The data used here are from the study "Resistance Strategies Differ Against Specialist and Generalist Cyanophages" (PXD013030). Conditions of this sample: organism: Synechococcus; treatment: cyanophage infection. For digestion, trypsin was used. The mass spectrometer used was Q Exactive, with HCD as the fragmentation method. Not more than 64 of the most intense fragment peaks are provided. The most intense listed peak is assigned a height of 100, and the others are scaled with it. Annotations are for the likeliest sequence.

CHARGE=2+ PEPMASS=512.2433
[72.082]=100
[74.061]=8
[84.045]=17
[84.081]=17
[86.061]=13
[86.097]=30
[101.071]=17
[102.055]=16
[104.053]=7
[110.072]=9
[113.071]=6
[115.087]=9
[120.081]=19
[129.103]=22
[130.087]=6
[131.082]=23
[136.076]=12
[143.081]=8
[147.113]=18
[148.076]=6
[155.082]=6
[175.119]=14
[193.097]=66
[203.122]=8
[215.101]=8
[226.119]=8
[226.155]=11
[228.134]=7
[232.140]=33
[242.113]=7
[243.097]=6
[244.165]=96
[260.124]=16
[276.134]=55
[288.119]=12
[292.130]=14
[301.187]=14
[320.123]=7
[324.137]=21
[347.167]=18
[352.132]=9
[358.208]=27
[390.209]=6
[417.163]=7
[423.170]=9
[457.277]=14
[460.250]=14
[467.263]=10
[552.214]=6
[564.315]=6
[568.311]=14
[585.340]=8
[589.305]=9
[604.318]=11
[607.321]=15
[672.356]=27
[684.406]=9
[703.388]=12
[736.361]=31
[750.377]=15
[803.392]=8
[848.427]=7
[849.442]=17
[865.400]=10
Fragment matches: y1 +K (147.113), y2 +P (244.165), y6 (672.356), y7 +M (803.392), b2 +(cam)-YM (352.132), b3 +A (423.170), b4 +E (552.214), y1-H2O (129.103), y1-NH3 (130.087), y2-H2O (226.155), a1 (193.097), a2 (324.137), imm E-H2O (84.045), imm K-NH3 (84.081), imm L/I (86.097), imm E (102.055), imm M (104.053), imm Y (136.076)
Hits:
  (cam)-YMAEIDPK (0.90)
Modifications: carbamidomethylation on the N-terminus | Elemental formula: C45H70N10O15S | Theoretical neutral mass: 1022.4743 Da | Cleavages seen: 6 of 7 | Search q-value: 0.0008 | Neutral mass: 1022.472 Da